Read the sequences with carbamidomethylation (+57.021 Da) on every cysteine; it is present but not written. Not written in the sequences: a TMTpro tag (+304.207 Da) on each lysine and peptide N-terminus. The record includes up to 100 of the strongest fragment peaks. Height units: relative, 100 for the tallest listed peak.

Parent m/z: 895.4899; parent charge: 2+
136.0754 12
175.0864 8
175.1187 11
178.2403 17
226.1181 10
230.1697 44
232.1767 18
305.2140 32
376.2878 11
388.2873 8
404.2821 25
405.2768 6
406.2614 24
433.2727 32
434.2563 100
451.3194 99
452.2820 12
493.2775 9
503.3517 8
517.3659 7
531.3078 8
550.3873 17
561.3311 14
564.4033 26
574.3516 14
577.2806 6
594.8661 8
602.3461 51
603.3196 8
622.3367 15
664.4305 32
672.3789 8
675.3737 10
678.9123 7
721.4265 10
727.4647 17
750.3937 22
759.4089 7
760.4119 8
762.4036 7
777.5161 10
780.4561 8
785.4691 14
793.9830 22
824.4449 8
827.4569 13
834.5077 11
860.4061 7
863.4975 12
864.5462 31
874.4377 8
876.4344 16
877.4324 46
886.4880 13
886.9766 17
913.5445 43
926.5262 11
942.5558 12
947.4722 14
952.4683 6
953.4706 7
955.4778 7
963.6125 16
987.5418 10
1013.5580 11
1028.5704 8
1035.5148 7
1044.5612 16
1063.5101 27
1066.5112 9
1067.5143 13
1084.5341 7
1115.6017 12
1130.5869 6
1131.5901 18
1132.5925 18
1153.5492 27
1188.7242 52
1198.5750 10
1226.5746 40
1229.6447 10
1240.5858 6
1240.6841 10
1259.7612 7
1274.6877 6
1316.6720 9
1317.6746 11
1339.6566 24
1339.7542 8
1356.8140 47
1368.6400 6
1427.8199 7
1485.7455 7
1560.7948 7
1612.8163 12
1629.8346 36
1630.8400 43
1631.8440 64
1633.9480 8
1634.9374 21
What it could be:
1. QQNSDWYLK | 0.99
PTMs: only the fixed ones | Calculated monoisotopic mass: 1788.9656 Da | Explained intensity: 29% | Backbone bonds with an ion: 8 of 8 | Source protein: Ras GTPase-activating-like protein IQGAP1 (IQGAP1, P46940) | Position in protein: 340-348 | Protein's organism: Homo sapiens | Specificity: one end was not made by the enzyme | Residues whose order the peaks leave open: none
Marked peaks: {"Y immonium": 136.0754, "cleaved tag": 305.2140, "a1": 405.2768, "b1": 433.2727, "y1": 451.3194, "b2": 561.3311, "y2": 564.4033, "b3": 675.3737, "y3": 727.4647, "b4": 762.4036, "b5-NH3": 860.4061, "b5": 877.4324, "precursor-H2O 2+": 886.4880, "precursor-NH3 2+": 886.9766, "y4": 913.5445, "y5": 1028.5704, "a6": 1035.5148, "b6": 1063.5101, "y6": 1115.6017, "a7": 1198.5750, "b7": 1226.5746, "y7": 1229.6447, "b8": 1339.6566}

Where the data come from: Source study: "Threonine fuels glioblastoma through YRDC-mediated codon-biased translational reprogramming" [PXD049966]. Sample origin: Homo sapiens. Digest: trypsin. Instrument: Orbitrap Fusion Lumos; fragmentation: HCD.